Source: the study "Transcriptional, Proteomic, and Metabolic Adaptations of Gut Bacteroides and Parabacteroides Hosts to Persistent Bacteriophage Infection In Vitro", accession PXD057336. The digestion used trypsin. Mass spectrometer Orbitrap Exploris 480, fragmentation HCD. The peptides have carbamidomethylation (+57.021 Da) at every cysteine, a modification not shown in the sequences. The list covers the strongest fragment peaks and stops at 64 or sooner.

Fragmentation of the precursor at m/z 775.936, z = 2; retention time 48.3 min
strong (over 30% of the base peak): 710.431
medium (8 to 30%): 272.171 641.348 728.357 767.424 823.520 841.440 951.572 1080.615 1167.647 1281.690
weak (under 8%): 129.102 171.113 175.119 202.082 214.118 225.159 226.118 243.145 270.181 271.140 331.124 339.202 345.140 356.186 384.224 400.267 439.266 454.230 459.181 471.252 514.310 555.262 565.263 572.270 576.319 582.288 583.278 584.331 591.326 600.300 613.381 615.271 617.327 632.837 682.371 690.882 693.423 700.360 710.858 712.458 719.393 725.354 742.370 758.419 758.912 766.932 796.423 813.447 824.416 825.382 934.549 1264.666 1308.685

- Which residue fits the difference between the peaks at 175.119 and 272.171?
  Gap 97.052: proline (P), residue mass 97.053.

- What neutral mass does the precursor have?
  Neutral mass = 2 × (m/z − 1.00728) = 1549.857 Da.

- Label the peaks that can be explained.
    175.119 y1
  272.171 y2
  400.267 y3
  514.310 y4
  613.381 y5
  710.431 y6
  823.520 y7
  951.572 y8
  1080.615 y9
  1167.647 y10
  584.331 y10^2+
  1281.690 y11
  641.348 y11^2+
  690.882 y12^2+
  719.393 y13^2+
  171.113 b2
  270.181 b3
  384.224 b4
  471.252 b5
  600.300 b6
  728.357 b7
  841.440 b8
  934.549 y8-NH3
  1264.666 y11-NH3
  632.837 y11-NH3^2+
  682.371 y12-NH3^2+
  454.230 b5-NH3
  582.288 b6-H2O
  824.416 b8-NH3
  700.360 a7
  813.447 a8
  766.932 p-H2O^2+
  767.424 p-NH3^2+
  202.082 internal NS
  214.118 internal VN
  243.145 internal NK
  271.140 internal GVN
  331.124 internal NSE
  339.202 internal QIP
  345.140 internal SEQ
  439.266 internal PVNK
  459.181 internal NSEQ

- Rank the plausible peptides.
  LGVNSEQIPVNKPR
Est. probability: 99%

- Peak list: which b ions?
  b2, b3, b4, b5, b6, b7 and b8.

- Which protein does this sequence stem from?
  Catalase (BT_1971, Q8A6B4, Bacteroides thetaiotaomicron), residues 345 to 358; the same sequence is also encoded elsewhere (other genes: 2).

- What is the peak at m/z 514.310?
  m/z 514.310 is identified as y4, representing the last 4 residues (NKPR), charge 1+.

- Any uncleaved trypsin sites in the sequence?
  None present.